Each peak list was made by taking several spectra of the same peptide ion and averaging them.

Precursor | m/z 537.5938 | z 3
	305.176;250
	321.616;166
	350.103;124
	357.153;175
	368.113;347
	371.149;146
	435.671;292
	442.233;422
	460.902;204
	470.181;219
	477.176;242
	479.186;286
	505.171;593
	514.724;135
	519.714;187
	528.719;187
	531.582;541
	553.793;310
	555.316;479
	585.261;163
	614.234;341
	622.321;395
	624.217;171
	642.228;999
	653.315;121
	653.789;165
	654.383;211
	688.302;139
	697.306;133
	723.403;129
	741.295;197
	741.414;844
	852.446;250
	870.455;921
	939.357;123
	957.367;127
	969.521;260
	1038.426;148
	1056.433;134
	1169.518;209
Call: DDHHHVESVLHSAK (prob. 99%)
Calculated mass: 1609.7597 Da
Bonds covered: 11 of 13
Order taken from the database: A13-K14
Annotation:
	305.176;250 y3
	321.616;166 b5 2+
	350.103;124 b3-H2O
	357.153;175 ?
	368.113;347 b3
	371.149;146 b6 2+
	435.671;292 b7 2+
	442.233;422 y4
	460.902;204 y12 3+
	470.181;219 b8-H2O 2+
	477.176;242 a4
	479.186;286 b8 2+
	505.171;593 b4
	514.724;135 ?
	519.714;187 b9-H2O 2+
	528.719;187 b9 2+
	531.582;541 p-H2O 3+
	553.793;310 y10 2+
	555.316;479 y5
	585.261;163 b10 2+
	614.234;341 a5
	622.321;395 y11 2+
	624.217;171 b5-H2O
	642.228;999 b5
	653.315;121 ?
	653.789;165 b11 2+
	654.383;211 y6
	688.302;139 b12-H2O 2+
	697.306;133 b12 2+
	723.403;129 y7-H2O
	741.295;197 b6
	741.414;844 y7
	852.446;250 y8-H2O
	870.455;921 y8
	939.357;123 b8-H2O
	957.367;127 b8
	969.521;260 y9
	1038.426;148 b9-H2O
	1056.433;134 b9
	1169.518;209 b10

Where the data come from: The sample originates from Zea mays. Fragmentation was carried out by CID.